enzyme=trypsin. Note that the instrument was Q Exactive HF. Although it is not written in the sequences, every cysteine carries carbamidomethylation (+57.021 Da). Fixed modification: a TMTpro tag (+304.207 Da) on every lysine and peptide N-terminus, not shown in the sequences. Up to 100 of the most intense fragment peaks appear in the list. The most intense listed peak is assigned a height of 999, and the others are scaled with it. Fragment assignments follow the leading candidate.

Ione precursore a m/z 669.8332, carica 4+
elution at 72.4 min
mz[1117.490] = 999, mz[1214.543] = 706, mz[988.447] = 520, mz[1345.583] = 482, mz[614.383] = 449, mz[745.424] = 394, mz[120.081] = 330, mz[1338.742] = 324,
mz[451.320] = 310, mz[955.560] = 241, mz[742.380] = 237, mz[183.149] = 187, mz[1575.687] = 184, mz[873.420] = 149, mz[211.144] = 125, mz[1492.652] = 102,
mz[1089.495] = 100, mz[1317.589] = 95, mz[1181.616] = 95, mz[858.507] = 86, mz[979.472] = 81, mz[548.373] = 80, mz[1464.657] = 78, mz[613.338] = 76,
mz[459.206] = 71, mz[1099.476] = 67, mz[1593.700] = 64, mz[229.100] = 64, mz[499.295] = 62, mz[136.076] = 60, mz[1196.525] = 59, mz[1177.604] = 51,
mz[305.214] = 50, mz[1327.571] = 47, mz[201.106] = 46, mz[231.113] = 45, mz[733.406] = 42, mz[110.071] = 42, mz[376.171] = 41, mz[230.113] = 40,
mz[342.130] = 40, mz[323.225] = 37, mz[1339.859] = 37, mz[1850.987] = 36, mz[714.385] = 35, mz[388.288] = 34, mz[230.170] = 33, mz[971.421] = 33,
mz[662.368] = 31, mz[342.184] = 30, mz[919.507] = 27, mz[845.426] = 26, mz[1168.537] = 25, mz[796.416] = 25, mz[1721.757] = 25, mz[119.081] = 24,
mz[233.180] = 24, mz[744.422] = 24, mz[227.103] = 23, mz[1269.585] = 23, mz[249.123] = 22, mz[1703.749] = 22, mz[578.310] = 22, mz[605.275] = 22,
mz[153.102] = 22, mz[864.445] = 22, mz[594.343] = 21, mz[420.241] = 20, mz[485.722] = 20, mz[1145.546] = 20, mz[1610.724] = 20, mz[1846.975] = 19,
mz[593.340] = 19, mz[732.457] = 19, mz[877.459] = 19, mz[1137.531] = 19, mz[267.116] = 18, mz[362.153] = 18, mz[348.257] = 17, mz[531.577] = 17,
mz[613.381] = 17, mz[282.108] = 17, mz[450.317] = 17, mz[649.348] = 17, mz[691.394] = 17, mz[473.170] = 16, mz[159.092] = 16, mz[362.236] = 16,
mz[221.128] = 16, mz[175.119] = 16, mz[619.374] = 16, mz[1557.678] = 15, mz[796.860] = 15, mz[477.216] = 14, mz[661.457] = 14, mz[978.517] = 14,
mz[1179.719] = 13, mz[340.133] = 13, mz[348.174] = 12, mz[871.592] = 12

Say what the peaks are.
  451.320 y1
  614.383 y2
  745.424 y3
  858.507 y4
  955.560 y5
  362.236 b1
  499.295 b2
  613.338 b3
  742.380 b4
  873.420 b5
  988.447 b6
  1117.490 b7
  1214.543 b8
  1345.583 b9
  1492.652 b10
  1593.700 b11
  1721.757 b12
  971.421 b6-NH3
  485.722 b6-H2O++
  1099.476 b7-H2O
  1196.525 b8-H2O
  1327.571 b9-H2O
  1575.687 b11-H2O
  1703.749 b12-H2O
  714.385 a4
  845.426 a5
  1089.495 a7
  1317.589 a9
  1464.657 a10
  183.149 int(PL-CO)
  201.106 int(PM-CO)
  211.144 int(PL)
  221.128 int(FT-CO)
  227.103 int(EP)
  229.100 int(PM)
  230.113 int(TQ)
  231.113 int(FT-H2O)
  249.123 int(FT)
  342.130 int(DEP)
  342.184 int(PLM)
  376.171 int(PMF)
  473.170 int(MDEP)
  477.216 int(PMFT)
  605.275 int(PMFTQ)
  110.071 Imm-H
  120.081 Imm-F
  136.076 Imm-Y
  305.214 tag ion

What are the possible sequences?
GHNEMDEPMFTQPLMYK
ID confidence: 99%

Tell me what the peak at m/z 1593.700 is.
m/z 1593.700 is due to b11, that is, the first 11 residues (GHNEMDEPMFT), charge 1+.

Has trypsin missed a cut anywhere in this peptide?
There are none.